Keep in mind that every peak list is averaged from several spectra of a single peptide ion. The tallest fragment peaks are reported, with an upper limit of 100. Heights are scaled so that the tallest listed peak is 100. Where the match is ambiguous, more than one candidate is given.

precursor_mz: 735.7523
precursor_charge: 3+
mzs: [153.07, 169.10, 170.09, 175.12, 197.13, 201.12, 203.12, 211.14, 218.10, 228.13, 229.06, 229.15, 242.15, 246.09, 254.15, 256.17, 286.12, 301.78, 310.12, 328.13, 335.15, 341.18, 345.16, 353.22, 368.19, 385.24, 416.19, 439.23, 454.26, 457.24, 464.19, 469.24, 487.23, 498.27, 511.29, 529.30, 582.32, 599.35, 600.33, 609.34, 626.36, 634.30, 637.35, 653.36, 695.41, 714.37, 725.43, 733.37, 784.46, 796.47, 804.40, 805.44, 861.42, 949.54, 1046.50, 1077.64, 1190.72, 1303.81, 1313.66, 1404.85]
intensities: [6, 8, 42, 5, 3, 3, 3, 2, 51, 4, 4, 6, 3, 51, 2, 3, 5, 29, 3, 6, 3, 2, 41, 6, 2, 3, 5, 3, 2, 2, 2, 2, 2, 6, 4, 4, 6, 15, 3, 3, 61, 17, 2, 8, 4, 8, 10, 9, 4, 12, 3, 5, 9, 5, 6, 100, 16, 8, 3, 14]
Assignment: NMVAAGSGITLLPALAVPPERK 99%
Mods: none
Chemical formula: C98H169N27O28S
Intensity explained: 63%
Cleavages seen: 12 of 21
Protein match: DNA-binding transcriptional dual regulator OxyR (oxyR, P0ACQ4)
Residues the ladder does not order: N1-M2, G6-I9, P13-L15, P19-K22
Peak identities: 529.30 y4; 626.36 y5; 725.43 y6; 796.47 y7; 1077.64 y10; 1190.72 y11; 1303.81 y12; 1404.85 y13; 246.09 b2; 345.16 b3; 416.19 b4; 487.23 b5; 609.34 y5-NH3; 229.06 b2-NH3; 328.13 b3-NH3; 218.10 a2; 169.10 internal PA; 197.13 internal VP; 211.14 internal LP; 242.15 internal VAA; 256.17 internal ALA; 353.22 internal PALA; 385.24 internal GITL

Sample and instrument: Sample: Escherichia coli. Frag. method: HCD.